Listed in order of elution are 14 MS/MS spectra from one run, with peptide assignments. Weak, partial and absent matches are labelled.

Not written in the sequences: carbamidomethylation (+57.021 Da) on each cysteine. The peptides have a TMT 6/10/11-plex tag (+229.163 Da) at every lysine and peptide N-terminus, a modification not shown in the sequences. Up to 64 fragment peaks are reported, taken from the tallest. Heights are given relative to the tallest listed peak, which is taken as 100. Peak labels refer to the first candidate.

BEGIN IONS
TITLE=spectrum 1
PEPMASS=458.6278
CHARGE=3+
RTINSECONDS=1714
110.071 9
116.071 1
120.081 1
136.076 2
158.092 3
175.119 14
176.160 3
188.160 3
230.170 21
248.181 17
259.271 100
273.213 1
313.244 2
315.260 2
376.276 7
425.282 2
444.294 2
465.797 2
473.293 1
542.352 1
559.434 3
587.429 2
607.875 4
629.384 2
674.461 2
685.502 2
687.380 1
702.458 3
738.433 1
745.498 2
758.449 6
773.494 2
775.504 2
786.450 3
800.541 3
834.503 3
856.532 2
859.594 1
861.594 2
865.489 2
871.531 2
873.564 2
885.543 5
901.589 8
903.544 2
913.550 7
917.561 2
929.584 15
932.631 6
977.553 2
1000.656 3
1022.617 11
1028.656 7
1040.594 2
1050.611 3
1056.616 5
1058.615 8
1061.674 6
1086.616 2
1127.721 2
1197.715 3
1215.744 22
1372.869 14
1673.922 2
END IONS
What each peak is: 158.092 (y1-NH3+) | 175.119 (y1+) | 230.170 (intact tag) | 444.294 (y4+) | 559.434 (a1+) | 587.429 (b1+) | 687.380 (y6+) | 786.450 (y7+) | 800.541 (b3+) | 901.589 (a4+) | 929.584 (b4+) | 1000.656 (a5+) | 1028.656 (b5+) | 1127.721 (b6+) | 1372.869 (prec+)
Assignment: KVNEVVAR selected as M+1
Probability correct: 90%
Not ruled out: n/a
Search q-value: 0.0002 | Protein: ATP-dependent protease PrkA (prkA, P39134) | Stretches of unproven order: none

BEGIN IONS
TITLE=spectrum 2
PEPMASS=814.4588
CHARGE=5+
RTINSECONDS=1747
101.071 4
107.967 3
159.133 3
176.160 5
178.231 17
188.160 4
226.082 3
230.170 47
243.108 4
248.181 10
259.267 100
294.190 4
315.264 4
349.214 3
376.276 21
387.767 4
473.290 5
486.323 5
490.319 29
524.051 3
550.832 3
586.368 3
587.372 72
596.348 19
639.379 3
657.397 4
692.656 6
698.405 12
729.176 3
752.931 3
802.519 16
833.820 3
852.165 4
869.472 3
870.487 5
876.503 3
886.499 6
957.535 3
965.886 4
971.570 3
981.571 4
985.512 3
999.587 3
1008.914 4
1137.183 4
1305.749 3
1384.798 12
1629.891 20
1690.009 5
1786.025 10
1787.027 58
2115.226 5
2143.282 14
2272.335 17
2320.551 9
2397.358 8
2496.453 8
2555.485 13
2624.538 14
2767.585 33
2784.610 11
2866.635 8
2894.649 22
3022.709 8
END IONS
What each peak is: 101.071 (Imm-Q) | 230.170 (intact tag) | 243.108 (internal NQ) | 294.190 (y3++) | 376.276 (y1+) | 473.290 (y2-NH3+) | 486.323 (internal QK) | 490.319 (y2+) | 587.372 (y3+) | 596.348 (b10+++) | 698.405 (y4-NH3+) | 802.519 (b3+) | 852.165 (b15+++) | 869.472 (y6-NH3+) | 870.487 (internal PAETNK) | 886.499 (y6+) | 957.535 (y7+) | 965.886 (b18+++) | 1787.027 (b10+) | 2272.335 (b12+) | 2767.585 (b17+)
Assignment: SQKPAETNKN(+0.98)KQPQGVNQQSAGNQPNK selected as M+1
Probability correct: 25%
Not ruled out: SQKPAETNKNKQPQGVN(+0.98)QQSAGNQPNK selected as M+1 - 25%; SQKPAETN(+0.98)KNKQPQGVNQQSAGNQPNK selected as M+1 - 20%; SQKPAETNKNKQ(+0.98)PQGVNQQSAGNQPNK selected as M+1 - 10%

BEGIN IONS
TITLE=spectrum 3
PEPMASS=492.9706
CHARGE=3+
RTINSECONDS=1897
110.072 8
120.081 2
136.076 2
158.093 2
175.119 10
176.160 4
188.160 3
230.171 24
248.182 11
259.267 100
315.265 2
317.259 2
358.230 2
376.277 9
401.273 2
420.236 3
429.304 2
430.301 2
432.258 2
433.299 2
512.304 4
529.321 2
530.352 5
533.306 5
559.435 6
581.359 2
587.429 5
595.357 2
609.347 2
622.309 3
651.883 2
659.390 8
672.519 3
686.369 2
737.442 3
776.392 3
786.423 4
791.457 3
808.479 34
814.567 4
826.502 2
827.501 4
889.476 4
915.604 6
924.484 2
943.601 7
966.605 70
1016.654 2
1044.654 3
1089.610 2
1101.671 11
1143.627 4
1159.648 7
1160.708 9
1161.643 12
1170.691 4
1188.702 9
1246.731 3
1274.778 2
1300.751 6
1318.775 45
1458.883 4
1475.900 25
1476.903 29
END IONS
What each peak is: 158.093 (y1-NH3+) | 175.119 (y1+) | 230.171 (intact tag) | 432.258 (y4+) | 533.306 (y5+) | 559.435 (a1+) | 587.429 (b1+) | 672.519 (a2+) | 776.392 (y7+) | 889.476 (y8+) | 915.604 (a4+) | 943.601 (b4+) | 1016.654 (a5+) | 1044.654 (b5+) | 1101.671 (b6+) | 1160.708 (a7+) | 1170.691 (b7-H2O+) | 1188.702 (b7+) | 1475.900 (prec+) | 1476.903 (prec+ M+1)
Assignment: KLNETGSLR selected as M+1
Probability correct: 90%
Not ruled out: n/a
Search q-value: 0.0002 | Protein: Benzil reductase ((S)-benzoin forming) (yueD, O32099) | Stretches of unproven order: N3-E4

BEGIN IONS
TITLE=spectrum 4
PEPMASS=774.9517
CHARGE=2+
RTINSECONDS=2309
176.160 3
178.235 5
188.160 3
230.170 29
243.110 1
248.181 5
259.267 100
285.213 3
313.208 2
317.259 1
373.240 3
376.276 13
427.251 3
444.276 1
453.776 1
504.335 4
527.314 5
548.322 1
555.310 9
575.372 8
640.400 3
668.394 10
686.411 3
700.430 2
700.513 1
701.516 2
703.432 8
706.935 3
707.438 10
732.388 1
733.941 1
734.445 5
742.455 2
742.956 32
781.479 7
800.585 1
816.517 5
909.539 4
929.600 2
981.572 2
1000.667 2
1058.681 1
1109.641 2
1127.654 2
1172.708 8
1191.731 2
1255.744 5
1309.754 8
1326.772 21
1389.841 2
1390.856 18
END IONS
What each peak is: 230.170 (intact tag) | 376.276 (y1+) | 427.251 (b2-CH4SO+) | 504.335 (y2+) | 555.310 (b3-CH4SO+) | 575.372 (y3+) | 668.394 (b4-CH4SO+) | 686.411 (y4-NH3+) | 703.432 (y4+) | 732.388 (b4+) | 742.455 (prec-CH4SO++) | 742.956 (prec-CH4SO++ M+1) | 781.479 (b5-CH4SO+) | 816.517 (y5+) | 909.539 (b6-CH4SO+) | 929.600 (y6+)
Assignment: M(+15.99)NQLIQAQK selected as M+1
Probability correct: 90%
Not ruled out: n/a
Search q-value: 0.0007 | Protein: Central glycolytic genes regulator (cggR, O32253) | Stretches of unproven order: M1-Q3

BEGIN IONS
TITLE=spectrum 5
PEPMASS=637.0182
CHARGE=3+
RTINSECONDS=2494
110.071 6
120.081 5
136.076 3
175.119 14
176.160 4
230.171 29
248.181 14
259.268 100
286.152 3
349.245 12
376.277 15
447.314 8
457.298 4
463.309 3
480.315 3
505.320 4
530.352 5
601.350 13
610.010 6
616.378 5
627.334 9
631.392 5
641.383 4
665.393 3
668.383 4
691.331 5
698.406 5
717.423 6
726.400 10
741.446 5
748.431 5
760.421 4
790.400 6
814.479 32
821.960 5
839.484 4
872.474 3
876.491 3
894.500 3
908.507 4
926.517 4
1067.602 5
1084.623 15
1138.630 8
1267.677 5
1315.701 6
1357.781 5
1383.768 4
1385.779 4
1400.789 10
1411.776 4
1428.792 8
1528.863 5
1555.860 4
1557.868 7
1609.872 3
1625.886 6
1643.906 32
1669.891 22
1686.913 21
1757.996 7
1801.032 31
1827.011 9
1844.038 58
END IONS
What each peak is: 110.071 (Imm-H) | 120.081 (Imm-F) | 136.076 (Imm-Y) | 230.171 (intact tag) | 376.277 (y1+) | 480.315 (b2+) | 505.320 (y2+) | 665.393 (b4+) | 668.383 (y3+) | 748.431 (b5-H2O+) | 872.474 (y5+) | 876.491 (b6-H2O+) | 894.500 (b6+)
Assignment: LHGQTQAAGFYEK selected as M+1
Probability correct: 90%
Not ruled out: n/a
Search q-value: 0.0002 | Protein: Putative acetyltransferase BSU40680 (yybD, P37500) | Stretches of unproven order: L1-H2, G3-Q4, T5-Q6, G9-F10

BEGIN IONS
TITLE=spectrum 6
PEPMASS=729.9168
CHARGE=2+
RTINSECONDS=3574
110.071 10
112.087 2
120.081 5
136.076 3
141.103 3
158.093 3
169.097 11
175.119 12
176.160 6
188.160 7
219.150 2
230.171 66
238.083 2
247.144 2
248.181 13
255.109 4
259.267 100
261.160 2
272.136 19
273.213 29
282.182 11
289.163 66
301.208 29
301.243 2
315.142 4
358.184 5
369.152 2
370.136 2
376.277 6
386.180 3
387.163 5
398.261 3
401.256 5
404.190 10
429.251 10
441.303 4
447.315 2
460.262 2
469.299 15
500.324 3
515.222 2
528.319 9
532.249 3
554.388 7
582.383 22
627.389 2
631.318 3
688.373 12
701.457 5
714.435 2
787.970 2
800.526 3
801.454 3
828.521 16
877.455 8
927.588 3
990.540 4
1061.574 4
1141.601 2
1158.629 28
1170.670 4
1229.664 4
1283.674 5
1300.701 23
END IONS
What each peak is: 112.087 (Imm-R-NH3) | 120.081 (Imm-F) | 141.103 (internal PA-CO) | 158.093 (y1-NH3+) | 169.097 (internal PA) | 175.119 (y1+) | 219.150 (internal FV-CO) | 230.171 (intact tag) | 247.144 (internal FV) | 261.160 (internal IF) | 272.136 (y2-NH3+) | 273.213 (a1+) | 282.182 (internal PAI) | 289.163 (y2+) | 301.208 (b1+) | 386.180 (y3-H2O+) | 387.163 (y3-NH3+) | 398.261 (b2+) | 404.190 (y3+) | 429.251 (internal PAIF) | 441.303 (a3+) | 469.299 (b3+) | 515.222 (y4-NH3+) | 528.319 (internal PAIFV) | 532.249 (y4+) | 554.388 (a4+) | 582.383 (b4+) | 627.389 (internal PAIFVV) | 631.318 (y5+) | 800.526 (a6+) | 828.521 (b6+) | 877.455 (y7+) | 927.588 (b7+) | 990.540 (y8+) | 1061.574 (y9+) | 1141.601 (y10-NH3+) | 1158.629 (y10+) | 1170.670 (b9+)
Assignment: APAIFVVQN(+0.98)NR
Probability correct: 99%
Not ruled out: n/a
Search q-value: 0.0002 | Protein: Pyruvate dehydrogenase E1 component subunit alpha (pdhA, P21881) | Stretches of unproven order: F5-V6

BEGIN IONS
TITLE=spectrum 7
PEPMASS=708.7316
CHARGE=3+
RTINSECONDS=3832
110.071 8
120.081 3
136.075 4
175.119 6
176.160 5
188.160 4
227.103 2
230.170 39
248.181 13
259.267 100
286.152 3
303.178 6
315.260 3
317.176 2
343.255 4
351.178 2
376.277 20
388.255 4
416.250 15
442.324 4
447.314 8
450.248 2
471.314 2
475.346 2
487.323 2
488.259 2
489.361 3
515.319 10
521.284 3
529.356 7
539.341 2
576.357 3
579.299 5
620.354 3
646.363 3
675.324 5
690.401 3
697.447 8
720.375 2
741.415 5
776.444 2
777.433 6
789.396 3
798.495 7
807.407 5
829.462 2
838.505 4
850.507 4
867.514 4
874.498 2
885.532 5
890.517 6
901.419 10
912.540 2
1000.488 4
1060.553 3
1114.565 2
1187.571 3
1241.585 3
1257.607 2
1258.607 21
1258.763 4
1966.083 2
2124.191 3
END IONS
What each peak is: 230.170 (intact tag) | 315.260 (a1+) | 343.255 (b1+) | 376.277 (y1+) | 442.324 (b2+) | 447.314 (y2+) | 529.356 (b3+) | 576.357 (y3+) | 690.401 (y4+) | 697.447 (b5+) | 777.433 (y5+) | 798.495 (b6+) | 867.514 (b7-H2O+) | 885.532 (b7+) | 890.517 (y6+)
Assignment: IVSPATSM(+15.99)SILSNEAK selected as M+2
Probability correct: 99%
Not ruled out: n/a
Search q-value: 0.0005 | Protein: Putative carboxypeptidase YocD (yocD, O35046) | Stretches of unproven order: P4-A5, M8-I10

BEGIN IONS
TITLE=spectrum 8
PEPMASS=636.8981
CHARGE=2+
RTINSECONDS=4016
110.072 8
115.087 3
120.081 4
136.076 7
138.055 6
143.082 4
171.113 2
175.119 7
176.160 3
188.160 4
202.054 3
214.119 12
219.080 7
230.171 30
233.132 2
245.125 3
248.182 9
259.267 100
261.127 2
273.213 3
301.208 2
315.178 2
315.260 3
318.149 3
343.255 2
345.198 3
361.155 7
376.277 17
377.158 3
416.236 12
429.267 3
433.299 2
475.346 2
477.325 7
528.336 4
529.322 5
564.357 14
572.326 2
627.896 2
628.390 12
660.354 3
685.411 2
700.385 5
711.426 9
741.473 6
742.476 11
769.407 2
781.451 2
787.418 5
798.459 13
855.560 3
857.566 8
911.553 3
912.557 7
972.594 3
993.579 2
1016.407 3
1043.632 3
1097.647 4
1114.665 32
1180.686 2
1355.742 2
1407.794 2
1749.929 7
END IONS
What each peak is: 175.119 (y1+) | 230.171 (intact tag) | 245.125 (y2-NH3+) | 273.213 (a1+) | 301.208 (b1+) | 416.236 (b2+) | 529.322 (b3+) | 628.390 (b4+) | 741.473 (b5+) | 742.476 (b5+ M+1)
Assignment: ADIVLIGVSR selected as M+1
Probability correct: 80%
Not ruled out: n/a

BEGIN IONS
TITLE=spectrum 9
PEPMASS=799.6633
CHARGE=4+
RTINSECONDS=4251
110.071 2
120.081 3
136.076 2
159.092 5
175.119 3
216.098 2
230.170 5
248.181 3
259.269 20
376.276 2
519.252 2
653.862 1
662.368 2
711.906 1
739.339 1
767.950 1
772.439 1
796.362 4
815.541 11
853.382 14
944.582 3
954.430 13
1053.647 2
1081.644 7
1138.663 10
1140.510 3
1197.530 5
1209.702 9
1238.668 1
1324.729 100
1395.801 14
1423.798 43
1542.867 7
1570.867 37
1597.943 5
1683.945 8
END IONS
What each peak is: 110.071 (Imm-H) | 120.081 (Imm-F) | 136.076 (Imm-Y) | 159.092 (Imm-W) | 175.119 (y1+) | 216.098 (internal NT) | 230.170 (intact tag) | 519.252 (y5+) | 653.862 (b8-H2O++) | 739.339 (y7+) | 796.362 (y8+) | 815.541 (b3+) | 853.382 (y9+) | 944.582 (b4+) | 954.430 (y10+) | 1053.647 (a5+) | 1081.644 (b5+) | 1138.663 (b6+) | 1140.510 (y11+) | 1197.530 (y12+) | 1209.702 (b7+) | 1324.729 (b8+) | 1395.801 (a9+) | 1423.798 (b9+) | 1542.867 (a10+) | 1570.867 (b10+) | 1683.945 (b11+)
Assignment: KIDEHGADVFLVNTGWTGGGYGTGER selected as M+1
Probability correct: 95%
Not ruled out: n/a
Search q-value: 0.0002 | Protein: Phosphoenolpyruvate carboxykinase (ATP) (pckA, P54418) | Stretches of unproven order: K1-D3, V12-T14, G20-Y21, G22-E25

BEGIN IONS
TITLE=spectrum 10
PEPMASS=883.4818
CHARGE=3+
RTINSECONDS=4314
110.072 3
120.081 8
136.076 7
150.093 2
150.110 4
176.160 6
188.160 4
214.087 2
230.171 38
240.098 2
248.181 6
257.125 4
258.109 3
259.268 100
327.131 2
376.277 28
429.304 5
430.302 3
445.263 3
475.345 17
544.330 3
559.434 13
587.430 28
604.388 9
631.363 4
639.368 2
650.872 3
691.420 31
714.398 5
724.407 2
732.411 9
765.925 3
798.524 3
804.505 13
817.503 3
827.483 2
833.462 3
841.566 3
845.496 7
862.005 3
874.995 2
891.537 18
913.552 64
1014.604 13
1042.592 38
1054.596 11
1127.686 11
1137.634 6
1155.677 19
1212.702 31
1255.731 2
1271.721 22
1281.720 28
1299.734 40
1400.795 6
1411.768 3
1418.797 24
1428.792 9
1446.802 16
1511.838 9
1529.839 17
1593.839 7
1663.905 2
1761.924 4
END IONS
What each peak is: 120.081 (Imm-F) | 136.076 (Imm-Y) | 230.171 (intact tag) | 327.131 (internal PND) | 376.277 (y1+) | 475.345 (y2+) | 559.434 (a1+) | 587.430 (b1+) | 604.388 (y3+) | 691.420 (y4+) | 798.524 (b3+) | 804.505 (y5+) | 891.537 (y6+) | 913.552 (b4+) | 1014.604 (a5+) | 1042.592 (b5+) | 1054.596 (y7+) | 1127.686 (a6+) | 1137.634 (y8-CH4SO+) | 1155.677 (b6+) | 1212.702 (b7+) | 1281.720 (b8-H2O+) | 1299.734 (b8+) | 1428.792 (b9-H2O+) | 1446.802 (b9+) | 1529.839 (b10-CH4SO+) | 1593.839 (b10+)
Assignment: KPNDELGSFM(+15.99)YSLSEVK selected as M+1
Probability correct: 99%
Not ruled out: n/a
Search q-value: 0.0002 | Protein: Oxaloacetate tautomerase YisK (yisK, O06724) | Stretches of unproven order: P2-N3

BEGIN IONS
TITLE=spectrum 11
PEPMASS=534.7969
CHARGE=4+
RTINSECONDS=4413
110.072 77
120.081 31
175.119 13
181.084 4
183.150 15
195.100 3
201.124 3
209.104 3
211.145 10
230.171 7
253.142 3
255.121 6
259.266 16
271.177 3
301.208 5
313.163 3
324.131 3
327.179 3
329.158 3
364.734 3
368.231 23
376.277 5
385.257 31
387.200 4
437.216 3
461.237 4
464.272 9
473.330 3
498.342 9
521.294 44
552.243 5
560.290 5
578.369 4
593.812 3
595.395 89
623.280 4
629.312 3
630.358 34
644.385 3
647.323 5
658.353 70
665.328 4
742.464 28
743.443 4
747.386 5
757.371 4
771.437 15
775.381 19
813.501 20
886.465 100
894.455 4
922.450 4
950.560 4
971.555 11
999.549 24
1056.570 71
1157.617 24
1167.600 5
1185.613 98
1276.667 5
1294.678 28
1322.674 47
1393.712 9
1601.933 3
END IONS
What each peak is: 110.072 (Imm-H) | 120.081 (Imm-F) | 175.119 (y1+) | 183.150 (internal PL-CO) | 209.104 (internal HA) | 211.145 (internal PL) | 230.171 (intact tag) | 271.177 (y2-NH3+) | 301.208 (b1+) | 324.131 (internal GEH) | 368.231 (y3-NH3+) | 385.257 (y3+) | 437.216 (internal LGEH) | 464.272 (b2+) | 498.342 (y4+) | 521.294 (b3+) | 578.369 (y5-NH3+) | 595.395 (y5+) | 630.358 (a4+) | 658.353 (b4+) | 742.464 (y6+) | 743.443 (a5+) | 771.437 (b5+) | 813.501 (y7+) | 886.465 (b6+) | 950.560 (y8+) | 971.555 (a7+) | 999.549 (b7+) | 1056.570 (b8+) | 1157.617 (a9+) | 1167.600 (b9-H2O+) | 1185.613 (b9+) | 1294.678 (a10+) | 1322.674 (b10+) | 1393.712 (b11+)
Assignment: AYGHIDLGEHAFPLPIR selected as M+1
Probability correct: 99%
Not ruled out: n/a
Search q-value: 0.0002 | Protein: L-Ala--D-Glu endopeptidase (lytH, O32130) | Stretches of unproven order: P15-I16

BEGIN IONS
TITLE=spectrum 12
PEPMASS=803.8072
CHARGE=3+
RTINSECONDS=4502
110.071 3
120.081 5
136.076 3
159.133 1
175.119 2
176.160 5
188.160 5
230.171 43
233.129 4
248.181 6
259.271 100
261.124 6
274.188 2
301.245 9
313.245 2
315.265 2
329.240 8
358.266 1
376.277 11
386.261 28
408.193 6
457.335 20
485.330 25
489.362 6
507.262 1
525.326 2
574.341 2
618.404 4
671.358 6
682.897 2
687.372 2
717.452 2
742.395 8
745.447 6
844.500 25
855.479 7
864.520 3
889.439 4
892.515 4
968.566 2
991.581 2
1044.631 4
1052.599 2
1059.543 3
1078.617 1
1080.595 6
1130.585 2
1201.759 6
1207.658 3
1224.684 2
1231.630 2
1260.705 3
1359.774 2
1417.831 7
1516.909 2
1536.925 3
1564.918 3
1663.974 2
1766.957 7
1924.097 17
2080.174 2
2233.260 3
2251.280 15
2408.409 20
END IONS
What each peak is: 120.081 (Imm-F) | 136.076 (Imm-Y) | 230.171 (intact tag) | 233.129 (internal PY-CO) | 261.124 (internal PY) | 301.245 (a1+) | 329.240 (b1+) | 358.266 (a2+) | 376.277 (y1+) | 386.261 (b2+) | 408.193 (internal PYF) | 457.335 (a3+) | 485.330 (b3+) | 489.362 (y2+) | 507.262 (internal VPYF) | 574.341 (internal SEK) | 618.404 (y3+) | 717.452 (a5+) | 745.447 (b5+) | 844.500 (y5+) | 864.520 (a6+) | 892.515 (b6+) | 991.581 (b7+) | 1078.617 (b8+) | 1201.759 (y6+) | 1207.658 (b9+) | 1417.831 (y8+) | 1516.909 (y9+) | 1536.925 (a10+) | 1564.918 (b10+) | 1663.974 (y10+) | 1924.097 (y12+) | 2080.174 (y14+) | 2408.409 (prec+)
Assignment: VGVPYFVSEKPEELK selected as M+1
Probability correct: 99%
Not ruled out: n/a
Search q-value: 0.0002 | Protein: Imidazole glycerol phosphate synthase subunit HisH (hisH, O34565) | Stretches of unproven order: P4-Y5, P11-E12

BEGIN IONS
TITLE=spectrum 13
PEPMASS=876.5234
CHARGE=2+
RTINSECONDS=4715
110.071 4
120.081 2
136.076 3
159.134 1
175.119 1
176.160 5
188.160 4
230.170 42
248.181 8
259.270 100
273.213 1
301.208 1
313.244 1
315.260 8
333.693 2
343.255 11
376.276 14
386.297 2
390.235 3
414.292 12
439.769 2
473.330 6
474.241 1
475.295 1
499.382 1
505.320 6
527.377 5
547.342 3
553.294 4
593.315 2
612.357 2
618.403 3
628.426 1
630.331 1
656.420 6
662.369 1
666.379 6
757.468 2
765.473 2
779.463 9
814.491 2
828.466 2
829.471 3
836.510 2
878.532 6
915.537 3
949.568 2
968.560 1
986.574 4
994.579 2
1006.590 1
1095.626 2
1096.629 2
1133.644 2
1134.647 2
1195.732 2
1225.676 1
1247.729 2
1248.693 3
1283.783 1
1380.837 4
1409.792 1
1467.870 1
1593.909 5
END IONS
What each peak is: 120.081 (Imm-F) | 230.170 (intact tag) | 315.260 (a1+) | 343.255 (b1+) | 376.276 (y1+) | 386.297 (a2+) | 414.292 (b2+) | 499.382 (a3+) | 505.320 (y2+) | 527.377 (b3+) | 618.403 (y3+) | 628.426 (a4+) | 656.420 (b4+) | 757.468 (b5+) | 765.473 (y4+) | 814.491 (b6+) | 836.510 (y5+) | 915.537 (b7+) | 968.560 (b8-H2O+) | 986.574 (b8+) | 994.579 (y7+) | 1095.626 (y8+) | 1096.629 (y8+ M+1) | 1133.644 (b9+) | 1134.647 (b9+ M+1)
Assignment: LALETGTAFIEK selected as M+1
Probability correct: 99%
Not ruled out: n/a
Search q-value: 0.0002 | Protein: Methylthioribose kinase (mtnK, O31663) | Stretches of unproven order: none

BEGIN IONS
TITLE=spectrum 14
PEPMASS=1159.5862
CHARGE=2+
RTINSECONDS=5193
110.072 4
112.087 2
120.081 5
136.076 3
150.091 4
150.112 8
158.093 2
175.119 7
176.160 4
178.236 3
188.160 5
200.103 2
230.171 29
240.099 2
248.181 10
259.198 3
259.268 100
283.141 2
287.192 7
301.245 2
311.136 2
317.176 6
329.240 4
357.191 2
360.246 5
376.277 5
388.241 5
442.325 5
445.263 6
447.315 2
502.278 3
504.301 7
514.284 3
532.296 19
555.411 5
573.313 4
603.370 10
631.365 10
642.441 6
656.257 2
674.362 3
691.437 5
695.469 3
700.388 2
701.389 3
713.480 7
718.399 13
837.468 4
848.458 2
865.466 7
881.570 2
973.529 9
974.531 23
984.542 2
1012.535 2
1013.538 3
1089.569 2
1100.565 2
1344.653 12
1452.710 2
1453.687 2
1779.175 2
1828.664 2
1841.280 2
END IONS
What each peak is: 112.087 (Imm-R-NH3) | 120.081 (Imm-F) | 158.093 (y1-NH3+) | 175.119 (y1+) | 230.171 (intact tag) | 259.198 (a1+) | 287.192 (b1+) | 357.191 (y3-NH3+) | 360.246 (a2+) | 388.241 (b2+) | 445.263 (b3+) | 502.278 (y4+) | 504.301 (a4+) | 514.284 (b4-H2O+) | 532.296 (b4+) | 573.313 (y5+) | 603.370 (a5+) | 631.365 (b5+) | 674.362 (y6+) | 700.388 (b6-H2O+) | 701.389 (b6-H2O+ M+1) | 718.399 (b6+) | 837.468 (a7+) | 865.466 (b7+) | 973.529 (y8+) | 974.531 (y8+ M+1) | 984.542 (a8+) | 1012.535 (b8+) | 1013.538 (b8+ M+1)
Assignment: GTGSVSFFSEDWLTAQQAR selected as M+2
Probability correct: 99%
Not ruled out: n/a
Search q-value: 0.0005 | Protein: Uncharacterized protein YpeP (ypeP, P54164) | Stretches of unproven order: S9-D11, W12-L13, Q16-A18

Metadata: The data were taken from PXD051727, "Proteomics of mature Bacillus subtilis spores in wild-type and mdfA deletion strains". Material from Bacillus subtilis PY79 was analysed. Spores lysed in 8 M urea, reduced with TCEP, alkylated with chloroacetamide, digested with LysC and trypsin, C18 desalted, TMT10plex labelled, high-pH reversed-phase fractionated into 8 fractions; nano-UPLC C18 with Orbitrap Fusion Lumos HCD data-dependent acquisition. Experimental condition: strain: PY79; material: mature spores; extract: high pH reversed-phase peptide fraction; fraction: 5. Peptides were generated by digestion with trypsin.